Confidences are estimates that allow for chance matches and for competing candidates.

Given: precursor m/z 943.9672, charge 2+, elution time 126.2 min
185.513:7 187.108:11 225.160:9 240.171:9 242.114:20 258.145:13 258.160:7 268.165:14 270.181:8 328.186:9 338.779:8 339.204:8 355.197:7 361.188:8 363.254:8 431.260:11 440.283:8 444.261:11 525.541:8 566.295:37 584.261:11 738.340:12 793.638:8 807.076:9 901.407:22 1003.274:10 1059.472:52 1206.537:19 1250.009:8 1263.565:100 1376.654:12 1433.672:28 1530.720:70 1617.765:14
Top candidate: VAVSPGIGFGTYGDEYVR
Assignment confidence: secure, 99%
PTMs: none
Cleavages seen: 10 of 17
Protein's organism: Chlorobaculum tepidum
Order not shown by the fragments: V1-V3, G10-T11, G13-D14, E15-R18
Peak assignments: 1263.565: y(11) | 1530.720: y(14) | 1059.472: y(9) | 566.295: y(4) | 1433.672: y(13) | 901.407: y(7) | 242.114: int(SPG) | 1206.537: y(10) | 1617.765: y(15) | 268.165: int(PGI) | 258.145: int(AVS) | 738.340: y(6) | 1376.654: y(12) | 187.108: int(VS) | 339.204: b(4)-18 | 270.181: b(3) | 355.197: int(AVSP)

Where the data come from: The sample was obtained from Chlorobaculum tepidum TLS. Sample details: material: whole cell lysate; time: 40 hours post incubation. Protein cleavage by trypsin. Fragmentation: HCD.